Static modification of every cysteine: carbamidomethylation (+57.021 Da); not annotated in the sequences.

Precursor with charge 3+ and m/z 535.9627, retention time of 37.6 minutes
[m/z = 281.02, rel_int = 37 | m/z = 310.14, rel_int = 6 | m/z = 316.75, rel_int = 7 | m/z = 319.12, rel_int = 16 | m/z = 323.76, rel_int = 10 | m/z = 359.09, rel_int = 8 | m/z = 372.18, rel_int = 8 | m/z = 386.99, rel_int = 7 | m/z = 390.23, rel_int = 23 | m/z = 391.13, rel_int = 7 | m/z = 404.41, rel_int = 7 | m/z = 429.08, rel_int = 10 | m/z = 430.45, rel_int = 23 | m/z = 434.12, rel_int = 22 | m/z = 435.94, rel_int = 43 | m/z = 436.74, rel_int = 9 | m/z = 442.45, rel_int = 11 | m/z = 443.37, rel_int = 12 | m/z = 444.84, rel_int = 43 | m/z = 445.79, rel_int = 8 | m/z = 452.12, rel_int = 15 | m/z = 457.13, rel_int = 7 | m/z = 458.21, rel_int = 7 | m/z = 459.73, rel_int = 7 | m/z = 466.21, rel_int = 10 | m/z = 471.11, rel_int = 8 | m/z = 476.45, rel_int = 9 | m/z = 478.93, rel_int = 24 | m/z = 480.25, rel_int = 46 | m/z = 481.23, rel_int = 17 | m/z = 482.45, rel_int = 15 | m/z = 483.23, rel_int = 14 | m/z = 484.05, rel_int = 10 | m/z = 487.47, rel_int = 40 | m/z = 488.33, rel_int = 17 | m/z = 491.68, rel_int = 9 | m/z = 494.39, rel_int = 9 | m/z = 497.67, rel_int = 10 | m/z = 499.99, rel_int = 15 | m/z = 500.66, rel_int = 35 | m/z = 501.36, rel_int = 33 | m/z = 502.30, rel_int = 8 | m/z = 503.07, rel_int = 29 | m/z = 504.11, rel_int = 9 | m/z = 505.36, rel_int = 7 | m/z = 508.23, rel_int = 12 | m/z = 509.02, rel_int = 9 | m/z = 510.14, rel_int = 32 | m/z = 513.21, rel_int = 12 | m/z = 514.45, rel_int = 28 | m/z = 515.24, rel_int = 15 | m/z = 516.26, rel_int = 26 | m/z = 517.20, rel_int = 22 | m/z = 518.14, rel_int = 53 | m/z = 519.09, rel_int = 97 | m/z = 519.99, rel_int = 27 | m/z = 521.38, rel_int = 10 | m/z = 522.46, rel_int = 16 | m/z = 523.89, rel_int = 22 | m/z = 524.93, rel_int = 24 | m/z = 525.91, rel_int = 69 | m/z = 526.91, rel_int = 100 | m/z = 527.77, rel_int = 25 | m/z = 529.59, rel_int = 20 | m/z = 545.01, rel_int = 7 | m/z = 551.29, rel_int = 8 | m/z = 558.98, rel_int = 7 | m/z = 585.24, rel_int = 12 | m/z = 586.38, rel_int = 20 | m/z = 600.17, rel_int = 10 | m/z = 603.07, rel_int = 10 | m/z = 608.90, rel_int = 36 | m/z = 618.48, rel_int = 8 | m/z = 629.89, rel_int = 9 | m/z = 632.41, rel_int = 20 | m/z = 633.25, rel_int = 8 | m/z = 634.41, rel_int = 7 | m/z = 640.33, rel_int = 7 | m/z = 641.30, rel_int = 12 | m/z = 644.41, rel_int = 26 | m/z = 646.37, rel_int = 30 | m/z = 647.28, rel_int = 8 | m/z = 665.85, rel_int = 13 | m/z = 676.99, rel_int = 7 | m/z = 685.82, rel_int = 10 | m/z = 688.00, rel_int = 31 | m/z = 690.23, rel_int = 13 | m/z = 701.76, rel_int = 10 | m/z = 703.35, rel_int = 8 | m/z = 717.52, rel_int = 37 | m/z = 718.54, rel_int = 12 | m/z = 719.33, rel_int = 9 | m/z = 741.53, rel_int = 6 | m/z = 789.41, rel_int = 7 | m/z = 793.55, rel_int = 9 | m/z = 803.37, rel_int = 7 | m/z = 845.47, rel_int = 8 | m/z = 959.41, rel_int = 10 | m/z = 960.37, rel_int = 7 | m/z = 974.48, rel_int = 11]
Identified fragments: 319.12: y3, 390.23: y4, 519.09: y5, 632.41: y6, 316.75: y6²⁺, 703.35: y7, 521.38: b5, 618.48: b6, 717.52: b7, 974.48: b10, 608.90: b12²⁺, 644.41: b13²⁺, 688.00: b14²⁺, 372.18: y4-H2O, 391.13: y4 M+1, 519.99: y5 M+1, 633.25: y6 M+1, 718.54: b7 M+1
Peptide matches: {"ALAHQPVSVAIEASGR": "near certain"}
Error: +1.8 ppm
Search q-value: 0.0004

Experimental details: The peptides result from digestion with trypsin. The spectra were recorded with CID fragmentation. Expect fragment mass errors of up to 0.5 m/z.